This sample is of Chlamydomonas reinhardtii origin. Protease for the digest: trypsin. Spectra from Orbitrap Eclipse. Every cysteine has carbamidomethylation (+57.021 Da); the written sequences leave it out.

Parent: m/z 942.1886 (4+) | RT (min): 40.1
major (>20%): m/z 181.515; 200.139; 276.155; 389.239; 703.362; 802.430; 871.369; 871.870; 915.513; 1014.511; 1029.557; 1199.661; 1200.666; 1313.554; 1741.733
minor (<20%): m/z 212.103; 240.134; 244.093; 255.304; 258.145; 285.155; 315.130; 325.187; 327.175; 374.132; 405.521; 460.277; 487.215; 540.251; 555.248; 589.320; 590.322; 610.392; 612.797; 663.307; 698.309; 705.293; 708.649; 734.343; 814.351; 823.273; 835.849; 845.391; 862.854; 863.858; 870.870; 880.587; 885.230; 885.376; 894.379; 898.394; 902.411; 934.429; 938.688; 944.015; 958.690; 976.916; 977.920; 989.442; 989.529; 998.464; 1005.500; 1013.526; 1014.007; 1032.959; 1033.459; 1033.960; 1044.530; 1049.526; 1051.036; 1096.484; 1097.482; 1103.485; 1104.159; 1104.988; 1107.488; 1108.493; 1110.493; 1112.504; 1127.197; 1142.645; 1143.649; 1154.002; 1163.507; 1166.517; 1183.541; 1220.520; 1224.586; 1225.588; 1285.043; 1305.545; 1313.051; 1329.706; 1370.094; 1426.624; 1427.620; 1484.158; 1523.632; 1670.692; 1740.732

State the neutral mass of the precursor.
Take the m/z, subtract 1.00728, multiply what remains by 4, and you get 3764.725 Da.

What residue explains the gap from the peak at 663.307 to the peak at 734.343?
The observed gap, 71.036, agrees with the residue mass of alanine (A), 71.037.

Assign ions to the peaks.
200.139 = b2, 244.093 = internal EGG, 258.145 = y2-H2O, 276.155 = y2, 285.155 = internal NIG, 315.130 = internal QDA, 325.187 = internal PNI, 374.132 = internal GSND, 389.239 = y3, 460.277 = y4, 589.320 = y5, 663.307 = b6, 703.362 = y6, 734.343 = b7, 802.430 = y7, 870.870 = b17++, 894.379 = b8, 915.513 = y8, 1029.557 = y9, 1032.959 = b20++, 1033.459 = b20++ isotope, 1033.960 = b20++ 2nd isotope, 1104.988 = b22++, 1107.488 = b10, 1108.493 = b10 isotope, 1142.645 = y10, 1199.661 = y11, 1200.666 = y11 isotope, 1740.732 = b17

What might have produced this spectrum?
{"AKYGQDACNVGDEGGFAPNIGSNDEGLNLVNEAIEK": "confident, 99%"}

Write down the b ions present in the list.
b2, b6, b7, b8, b10, b17, b20 and b22.

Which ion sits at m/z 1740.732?
m/z: 1740.732 | Ion: b17 | Description: the first 17 residues (AKYGQDACNVGDEGGFA), charge 1+

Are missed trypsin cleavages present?
1 found, after K2.

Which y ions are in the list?
y2, y3, y4, y5, y6, y7, y8, y9, y10 and y11.